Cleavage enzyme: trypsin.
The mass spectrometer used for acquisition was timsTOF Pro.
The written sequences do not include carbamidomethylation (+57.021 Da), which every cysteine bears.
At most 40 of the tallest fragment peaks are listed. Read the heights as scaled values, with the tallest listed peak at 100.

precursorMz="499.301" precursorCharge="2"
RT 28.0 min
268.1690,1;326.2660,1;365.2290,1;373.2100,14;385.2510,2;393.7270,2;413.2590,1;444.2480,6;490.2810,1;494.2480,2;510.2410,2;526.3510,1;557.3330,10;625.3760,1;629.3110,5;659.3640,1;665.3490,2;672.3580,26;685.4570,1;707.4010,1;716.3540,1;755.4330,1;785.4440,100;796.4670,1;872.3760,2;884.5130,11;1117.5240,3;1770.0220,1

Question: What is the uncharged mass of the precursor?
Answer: 996.587 Da [(m/z − 1.00728) × 2].

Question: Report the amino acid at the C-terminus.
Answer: K (lysine).

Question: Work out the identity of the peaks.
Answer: y3 373.2100, y4 444.2480, y5 557.3330, y6 672.3580, y7 785.4440, y8 884.5130

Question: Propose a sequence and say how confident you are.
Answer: LVLDLAPEK [very high]

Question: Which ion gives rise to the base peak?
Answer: m/z 785.4440 represents y7, namely the last 7 residues (LDLAPEK), charge 1+.

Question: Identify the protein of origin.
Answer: Uncharacterized protein (AM587_10001766, A0A0W8D5I0), residues 200 to 208; the same sequence is also encoded elsewhere (other genes: 4).

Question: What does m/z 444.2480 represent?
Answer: m/z 444.2480 is labelled y4, which refers to the last 4 residues (APEK), charge 1+.

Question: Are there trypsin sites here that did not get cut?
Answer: None.